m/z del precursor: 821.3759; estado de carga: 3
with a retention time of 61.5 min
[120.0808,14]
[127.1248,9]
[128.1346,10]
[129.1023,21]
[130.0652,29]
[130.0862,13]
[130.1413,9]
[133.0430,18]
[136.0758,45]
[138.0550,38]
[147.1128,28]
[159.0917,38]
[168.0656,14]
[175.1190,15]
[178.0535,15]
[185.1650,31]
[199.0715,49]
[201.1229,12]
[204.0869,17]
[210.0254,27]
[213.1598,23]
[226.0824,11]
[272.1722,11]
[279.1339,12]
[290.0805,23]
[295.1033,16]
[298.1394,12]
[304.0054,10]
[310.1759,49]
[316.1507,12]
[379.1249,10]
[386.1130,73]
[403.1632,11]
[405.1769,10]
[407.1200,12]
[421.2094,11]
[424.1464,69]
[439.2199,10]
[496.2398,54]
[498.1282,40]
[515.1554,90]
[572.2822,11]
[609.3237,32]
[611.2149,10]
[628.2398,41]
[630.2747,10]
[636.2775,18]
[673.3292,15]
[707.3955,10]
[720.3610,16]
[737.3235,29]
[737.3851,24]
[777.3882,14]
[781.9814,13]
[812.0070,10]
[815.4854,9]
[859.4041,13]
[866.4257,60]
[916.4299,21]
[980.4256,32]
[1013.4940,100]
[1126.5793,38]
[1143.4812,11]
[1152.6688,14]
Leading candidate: LVTSPC(+57.02)C(+57.02)IVTSTYGWTANM(+15.99)ER (high, 90%)
PTMs: carbamidomethylation on C6, carbamidomethylation on C7 and oxidation on M19
Molecular formula: C104H164N28O35S3
Calculated mass: 2461.1076 Da
Matched intensity: 20%
Cleavages seen: 6 of 20
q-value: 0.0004
Source protein: Heat shock protein HSP 90-alpha (HSP90AA1, P07900)
Neutral mass: 2461.106 Da
Fragment ions: C(cam) immonium 133.0430, Y immonium 136.0758, W immonium 159.0917, y1 175.1190, a2 185.1650, b2 213.1598, y5-64 572.2822, y5 636.2775, y6-64 673.3292, y6 737.3235, y7-64 859.4041, y8-64 916.4299, y8 980.4256, y9 1143.4812

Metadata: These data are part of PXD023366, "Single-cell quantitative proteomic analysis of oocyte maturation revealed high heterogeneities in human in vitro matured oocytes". Sample from Homo sapiens. Experimental condition: material: oocyte (single cell); time: germinal vesicle stage; treatment: none (immature). The protease used was trypsin. Run on Q Exactive HF, fragmented with HCD.